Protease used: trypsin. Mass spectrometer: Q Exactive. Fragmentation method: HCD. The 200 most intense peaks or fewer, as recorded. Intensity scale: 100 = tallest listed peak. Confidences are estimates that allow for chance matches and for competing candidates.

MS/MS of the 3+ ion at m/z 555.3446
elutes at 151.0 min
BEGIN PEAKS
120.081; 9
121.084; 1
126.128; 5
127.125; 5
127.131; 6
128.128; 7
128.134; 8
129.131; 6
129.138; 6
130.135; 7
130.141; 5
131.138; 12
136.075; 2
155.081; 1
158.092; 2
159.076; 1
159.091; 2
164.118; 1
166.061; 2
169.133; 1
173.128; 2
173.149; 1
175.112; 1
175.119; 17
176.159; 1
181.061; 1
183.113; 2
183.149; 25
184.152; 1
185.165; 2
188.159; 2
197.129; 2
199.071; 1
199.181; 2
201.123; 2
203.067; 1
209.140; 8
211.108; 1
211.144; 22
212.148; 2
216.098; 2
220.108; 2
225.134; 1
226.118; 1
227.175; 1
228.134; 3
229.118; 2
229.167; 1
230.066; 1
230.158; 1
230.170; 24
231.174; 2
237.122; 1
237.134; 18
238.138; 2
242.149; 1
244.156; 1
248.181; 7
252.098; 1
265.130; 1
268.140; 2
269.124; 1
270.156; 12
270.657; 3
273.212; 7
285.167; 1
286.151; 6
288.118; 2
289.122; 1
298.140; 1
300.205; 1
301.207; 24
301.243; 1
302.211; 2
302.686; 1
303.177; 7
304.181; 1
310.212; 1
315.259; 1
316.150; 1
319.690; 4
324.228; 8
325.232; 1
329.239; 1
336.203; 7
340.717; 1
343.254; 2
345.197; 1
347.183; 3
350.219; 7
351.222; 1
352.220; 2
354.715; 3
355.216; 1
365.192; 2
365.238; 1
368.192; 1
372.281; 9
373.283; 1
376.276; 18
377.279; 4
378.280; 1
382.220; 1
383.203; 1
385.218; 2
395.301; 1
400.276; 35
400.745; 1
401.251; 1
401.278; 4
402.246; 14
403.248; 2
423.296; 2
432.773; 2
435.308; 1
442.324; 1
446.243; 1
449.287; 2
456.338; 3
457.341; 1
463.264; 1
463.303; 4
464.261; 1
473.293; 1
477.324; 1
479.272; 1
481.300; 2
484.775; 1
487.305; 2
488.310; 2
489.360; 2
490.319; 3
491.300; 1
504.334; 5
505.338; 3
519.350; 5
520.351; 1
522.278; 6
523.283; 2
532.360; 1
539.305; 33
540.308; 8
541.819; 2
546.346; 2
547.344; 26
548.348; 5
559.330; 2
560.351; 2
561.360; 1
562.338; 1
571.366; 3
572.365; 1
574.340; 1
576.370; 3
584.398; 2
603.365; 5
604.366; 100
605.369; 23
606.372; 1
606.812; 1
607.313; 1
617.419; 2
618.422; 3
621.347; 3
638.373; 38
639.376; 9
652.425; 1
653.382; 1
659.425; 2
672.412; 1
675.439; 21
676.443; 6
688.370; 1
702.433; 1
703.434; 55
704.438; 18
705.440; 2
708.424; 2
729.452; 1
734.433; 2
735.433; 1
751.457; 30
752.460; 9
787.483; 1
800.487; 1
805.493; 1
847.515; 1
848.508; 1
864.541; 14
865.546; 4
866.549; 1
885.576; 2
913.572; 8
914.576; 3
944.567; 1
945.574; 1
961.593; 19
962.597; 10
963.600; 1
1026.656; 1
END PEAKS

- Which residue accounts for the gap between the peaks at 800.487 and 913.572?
  Delta = 113.085; match: leucine or isoleucine (L/I) (residue mass 113.084).

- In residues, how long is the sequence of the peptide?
  Residues: 13.

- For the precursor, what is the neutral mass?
  From (m/z − 1.00728) × 3 we get 1663.012 Da.

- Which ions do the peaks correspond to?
  604.37	b4
703.43	b5
638.37	y5
400.28	b2
539.31	y4
751.46	y6
547.34	b3
183.15	internal PL-CO
230.17	intact tag
301.21	b1
605.37	b4 isotope
211.14	internal PL
675.44	a5
961.59	y8
704.44	b5 isotope
237.13	internal VH
175.12	y1
402.25	y3
864.54	y7
270.16	y4++
131.14	reporter ion
962.60	y8 isotope
372.28	a2
752.46	y6 isotope
120.08	imm. F
639.38	y5 isotope
540.31	y4 isotope
209.14	internal VH-CO
128.13	reporter ion
913.57	b7
324.23	internal PLI
273.21	a1
350.22	internal IVH
130.14	reporter ion
128.13	reporter ion
336.20	internal VHV
303.18	y2
522.28	y4-NH3
676.44	a5 isotope
129.13	reporter ion
129.14	reporter ion
127.13	reporter ion
286.15	y2-NH3
127.13	reporter ion
519.35	a3
130.14	reporter ion
126.13	reporter ion
548.35	b3 isotope
401.28	b2 isotope
865.55	y7 isotope
463.30	internal LIVH
319.69	y5++
621.35	y5-NH3
576.37	a4
914.58	b7 isotope
270.66	y4++ isotope
228.13	internal VQ
385.22	y3-NH3
403.25	y3 isotope
560.35	internal PLIVH
231.17	intact tag isotope
734.43	y6-NH3
481.30	y8++
523.28	y4-NH3 isotope
423.30	internal VPLI
199.18	internal LI-CO
158.09	y1-NH3
449.29	internal IVHV
197.13	internal VP
238.14	internal VH isotope
365.19	internal HVQ
885.58	a7
302.21	b1 isotope
432.77	y7++
659.43	internal PLIVHV
212.15	internal PL isotope
705.44	b5 2nd isotope
464.26	internal VHVQ
285.17	y2-H2O
184.15	internal PL-CO isotope
800.49	b6
227.18	internal LI
944.57	y8-NH3
606.37	b4 2nd isotope
520.35	a3 isotope
169.13	internal VP-CO
373.28	a2 isotope
847.52	y7-NH3
351.22	internal IVH isotope
121.08	imm. F isotope
1026.66	b8
304.18	y2 isotope
561.36	internal PLIVH isotope
945.57	y8-NH3 isotope
325.23	internal PLI isotope
866.55	y7 2nd isotope
310.21	internal VPL
963.60	y8 2nd isotope
735.43	y6-NH3 isotope

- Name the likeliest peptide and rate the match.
  1. [TMT6plex]-AVFGVPLIVHVQR (secure, 99%)

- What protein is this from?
  StAR-related lipid transfer protein 13 (STARD13, Q9Y3M8), residues 659 to 671.